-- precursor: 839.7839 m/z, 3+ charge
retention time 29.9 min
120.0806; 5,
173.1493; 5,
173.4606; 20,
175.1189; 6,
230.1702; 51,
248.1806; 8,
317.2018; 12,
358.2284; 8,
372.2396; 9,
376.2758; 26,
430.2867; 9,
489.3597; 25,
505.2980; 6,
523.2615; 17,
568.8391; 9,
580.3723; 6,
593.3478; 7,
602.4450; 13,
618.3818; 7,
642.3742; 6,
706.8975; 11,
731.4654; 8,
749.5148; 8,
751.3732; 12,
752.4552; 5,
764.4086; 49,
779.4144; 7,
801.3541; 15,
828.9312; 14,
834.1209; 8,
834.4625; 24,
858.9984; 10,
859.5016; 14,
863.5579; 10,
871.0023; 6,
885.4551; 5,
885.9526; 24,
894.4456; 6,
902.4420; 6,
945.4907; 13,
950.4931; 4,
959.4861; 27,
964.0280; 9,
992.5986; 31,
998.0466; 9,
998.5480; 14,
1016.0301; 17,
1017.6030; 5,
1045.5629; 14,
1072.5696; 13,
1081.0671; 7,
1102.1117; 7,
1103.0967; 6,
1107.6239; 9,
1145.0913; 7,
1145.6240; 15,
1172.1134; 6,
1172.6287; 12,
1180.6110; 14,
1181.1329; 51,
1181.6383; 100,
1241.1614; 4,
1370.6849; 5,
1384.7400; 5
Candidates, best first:
1. (tmt)-QFIILGDK(tmt)EVDYDSNFR - 90%
PTMs: a TMT 6/10/11-plex tag on the N-terminus and a TMT 6/10/11-plex tag on K8 | Chemical formula: C109[13C]8H179N25[15N]2O34 | Bonds covered: 8 of 16 | Observed mass: 2516.330 Da | Stretches of unproven order: L5-D7, K8-D11, Y12-D13, S14-F16
What each peak is: [(120.0806, "imm F"), (175.1189, "y_1"), (230.1702, "whole tag"), (358.2284, "b_1"), (505.2980, "b_2"), (523.2615, "y_4"), (618.3818, "b_3"), (731.4654, "b_4"), (751.3732, "y_10++"), (801.3541, "y_6"), (858.9984, "b_11++"), (859.5016, "b_11++ 13C"), (950.4931, "y_14++"), (998.0466, "b_13++"), (998.5480, "b_13++ 13C"), (1172.1134, "b_16++")]

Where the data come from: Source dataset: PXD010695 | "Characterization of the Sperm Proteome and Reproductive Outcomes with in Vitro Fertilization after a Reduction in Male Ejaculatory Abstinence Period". Organism(s): Homo sapiens. Sample details: material: sperm from semen; clinical group: normal. Digested with trypsin. Measured on Orbitrap Fusion (HCD).